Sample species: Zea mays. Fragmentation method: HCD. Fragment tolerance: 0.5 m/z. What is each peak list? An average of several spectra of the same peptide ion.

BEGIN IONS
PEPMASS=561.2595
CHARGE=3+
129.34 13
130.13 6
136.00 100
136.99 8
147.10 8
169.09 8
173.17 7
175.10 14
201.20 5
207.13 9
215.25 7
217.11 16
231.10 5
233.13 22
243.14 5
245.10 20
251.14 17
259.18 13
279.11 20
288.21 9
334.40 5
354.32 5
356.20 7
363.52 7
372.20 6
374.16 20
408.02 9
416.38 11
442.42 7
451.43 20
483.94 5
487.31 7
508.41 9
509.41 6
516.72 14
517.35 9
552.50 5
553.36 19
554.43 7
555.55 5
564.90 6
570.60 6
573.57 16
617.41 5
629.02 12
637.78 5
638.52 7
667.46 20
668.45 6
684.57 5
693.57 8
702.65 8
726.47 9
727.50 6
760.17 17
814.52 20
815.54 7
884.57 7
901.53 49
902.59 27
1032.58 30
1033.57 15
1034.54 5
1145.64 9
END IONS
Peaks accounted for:
175.10  y1
288.21  y2
416.38  y3
553.36  y4
667.46  y5
334.40  y5++
814.52  y6
408.02  y6++
901.53  y7
451.43  y7++
1032.58  y8
516.72  y8++
1145.64  y9
573.57  y9++
637.78  y10++
702.65  y11++
760.17  y12++
279.11  b2
442.42  y7-H2O++
629.02  y10-H2O++
251.14  a2
136.00  Y immonium
554.43  y4 13C
668.45  y5 13C
815.54  y6 13C
902.59  y7 13C
1033.57  y8 13C
Putative peptide: YDEELMSFNHQIR (prob. 99%)
Theoretical neutral mass: 1680.7566 Da; Bond coverage: 12 of 12; Order not shown by the fragments: none